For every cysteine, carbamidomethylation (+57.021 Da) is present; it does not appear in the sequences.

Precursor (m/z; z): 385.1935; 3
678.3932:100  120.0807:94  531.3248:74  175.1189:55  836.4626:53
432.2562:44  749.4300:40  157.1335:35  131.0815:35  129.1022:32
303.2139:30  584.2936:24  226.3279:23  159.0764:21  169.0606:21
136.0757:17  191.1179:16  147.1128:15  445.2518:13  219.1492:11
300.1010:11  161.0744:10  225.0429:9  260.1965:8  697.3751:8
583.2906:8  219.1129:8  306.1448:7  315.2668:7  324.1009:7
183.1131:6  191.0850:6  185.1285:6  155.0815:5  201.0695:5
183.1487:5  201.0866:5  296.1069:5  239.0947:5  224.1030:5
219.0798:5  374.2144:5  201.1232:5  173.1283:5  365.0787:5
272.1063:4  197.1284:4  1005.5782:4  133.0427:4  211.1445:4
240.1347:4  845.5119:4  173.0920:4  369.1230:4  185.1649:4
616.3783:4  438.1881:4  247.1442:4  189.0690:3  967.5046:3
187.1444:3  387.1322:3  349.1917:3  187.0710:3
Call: EGMSAFVEKR
ID confidence: high
Alternatives: none close
Elemental formula: C49H80N14O16S
Theoretical neutral mass: 1152.5597 Da
Mass error: -0.9 ppm
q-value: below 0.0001
From protein: Enoyl-CoA hydratase, mitochondrial (Echs1, P14604)
Protein positions: 274-283
Precursor neutral mass: 1152.559 Da
Residues whose order the peaks leave open: E1-G2
Peak assignments:
imm. F	120.0807
a2	159.0764
internal GM-CO	161.0744
b2-H2O	169.0606
y1	175.1189
b2	187.0710
internal GM	189.0690
internal MS-CO	191.0850
internal AF-CO	191.1179
internal MS-H2O	201.0695
internal MS	219.0798
internal AF	219.1129
internal FV-CO	219.1492
internal FV	247.1442
b3-H2O	300.1010
y2	303.2139
internal SAF	306.1448
b4-H2O	387.1322
y3	432.2562
y4	531.3248
y5	678.3932
y6	749.4300
y7	836.4626
y8	967.5046

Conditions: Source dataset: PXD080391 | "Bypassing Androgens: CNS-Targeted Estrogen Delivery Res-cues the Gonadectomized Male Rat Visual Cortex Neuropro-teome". This sample is of Rattus norvegicus origin. The sample: strain: Brown Norway; material: visual cortex. The digesting enzyme was trypsin. Measured on Orbitrap Exploris 480.